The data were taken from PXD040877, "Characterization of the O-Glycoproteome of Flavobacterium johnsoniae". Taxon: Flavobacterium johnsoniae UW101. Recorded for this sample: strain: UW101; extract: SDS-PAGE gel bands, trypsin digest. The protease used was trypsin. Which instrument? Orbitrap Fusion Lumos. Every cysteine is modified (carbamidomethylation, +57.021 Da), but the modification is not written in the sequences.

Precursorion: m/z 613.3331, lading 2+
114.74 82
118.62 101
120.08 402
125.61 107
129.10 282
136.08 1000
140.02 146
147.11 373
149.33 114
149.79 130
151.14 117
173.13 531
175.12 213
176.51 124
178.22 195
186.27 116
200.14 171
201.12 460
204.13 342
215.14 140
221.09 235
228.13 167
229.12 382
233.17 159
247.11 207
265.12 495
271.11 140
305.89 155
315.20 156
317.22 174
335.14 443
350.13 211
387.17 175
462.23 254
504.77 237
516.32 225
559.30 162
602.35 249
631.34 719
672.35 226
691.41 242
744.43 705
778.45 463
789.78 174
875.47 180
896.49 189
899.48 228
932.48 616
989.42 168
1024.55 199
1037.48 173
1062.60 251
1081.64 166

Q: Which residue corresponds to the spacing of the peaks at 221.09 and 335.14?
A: The step is 114.05; asparagine (N) has residue mass 114.04 and matches it.

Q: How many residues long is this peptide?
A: 11 residues.

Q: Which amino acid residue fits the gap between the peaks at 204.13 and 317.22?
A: Gap 113.09: leucine or isoleucine (L/I), residue mass 113.08.

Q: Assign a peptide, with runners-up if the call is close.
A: YGNLSFNLIGK - very high

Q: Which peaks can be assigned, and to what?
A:
136.08,immonium Y
778.45,y7
335.14,b3
120.08,immonium F
147.11,y1
204.13,y2
129.10,y1-H2O
462.23,int(NLSF)
1062.60,y10
691.41,y6
221.09,b2
317.22,y3
Apparently also in the isolation window: EYGMIDEVLR [z=2] - y1 175.12, b3 350.13, y4 516.32, y5 631.34, y6 744.43, y7 875.47, y8 932.48